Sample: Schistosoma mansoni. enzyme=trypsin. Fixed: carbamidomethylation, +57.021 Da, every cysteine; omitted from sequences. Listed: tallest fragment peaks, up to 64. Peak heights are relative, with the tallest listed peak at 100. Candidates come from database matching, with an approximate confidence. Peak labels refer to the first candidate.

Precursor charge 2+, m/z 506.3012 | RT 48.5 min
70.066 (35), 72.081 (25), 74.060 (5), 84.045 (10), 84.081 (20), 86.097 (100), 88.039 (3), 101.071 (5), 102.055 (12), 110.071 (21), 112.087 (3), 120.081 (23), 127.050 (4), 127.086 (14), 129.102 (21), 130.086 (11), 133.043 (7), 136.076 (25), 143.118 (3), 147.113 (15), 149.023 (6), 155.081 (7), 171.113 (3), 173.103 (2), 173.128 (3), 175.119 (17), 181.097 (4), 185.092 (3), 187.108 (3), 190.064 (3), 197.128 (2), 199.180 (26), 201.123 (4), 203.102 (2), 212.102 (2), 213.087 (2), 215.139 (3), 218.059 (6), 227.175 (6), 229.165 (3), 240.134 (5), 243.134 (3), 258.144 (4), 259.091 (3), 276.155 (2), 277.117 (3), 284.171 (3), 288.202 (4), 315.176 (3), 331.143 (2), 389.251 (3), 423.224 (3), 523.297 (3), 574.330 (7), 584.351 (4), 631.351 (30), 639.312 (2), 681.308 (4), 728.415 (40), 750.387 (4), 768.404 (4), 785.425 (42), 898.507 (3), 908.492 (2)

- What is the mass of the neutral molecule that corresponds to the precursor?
  Neutral mass: 1010.588 Da; formula: (m/z − 1.00728) × 2.

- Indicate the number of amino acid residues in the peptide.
  10 residues.

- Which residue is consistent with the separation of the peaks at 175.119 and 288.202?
  A residue mass of 113.084, that of leucine or isoleucine (L/I), matches the observed gap of 113.083.

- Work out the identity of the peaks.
  70.066 -> imm P, 74.060 -> imm T, 84.045 -> imm Q-NH3, 86.097 -> imm L/I, 101.071 -> imm Q, 112.087 -> imm R-NH3, 127.086 -> GP-CO internal, 143.118 -> LG-CO internal, 155.081 -> GP internal, 171.113 -> LG internal, 175.119 -> y1, 197.128 -> TL-H2O internal, 199.180 -> a2, 212.102 -> GPG internal, 215.139 -> TL internal, 227.175 -> b2, 288.202 -> y2, 389.251 -> y3, 574.330 -> y5, 631.351 -> y6, 768.404 -> y8-NH3, 785.425 -> y8, 898.507 -> y9

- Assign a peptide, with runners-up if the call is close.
  LLGPGGQTLR (99%)

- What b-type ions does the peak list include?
  b2.

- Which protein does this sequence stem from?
  Gap associated protein-related (G4VQQ6), residues 81 to 90 (shared; other genes: 1).

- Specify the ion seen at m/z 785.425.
  The annotation at m/z 785.425 is y8, which stands for the last 8 residues (GPGGQTLR), charge 1+.

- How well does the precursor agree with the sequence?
  Theory gives m/z 506.3009; the error is then +0.6 ppm.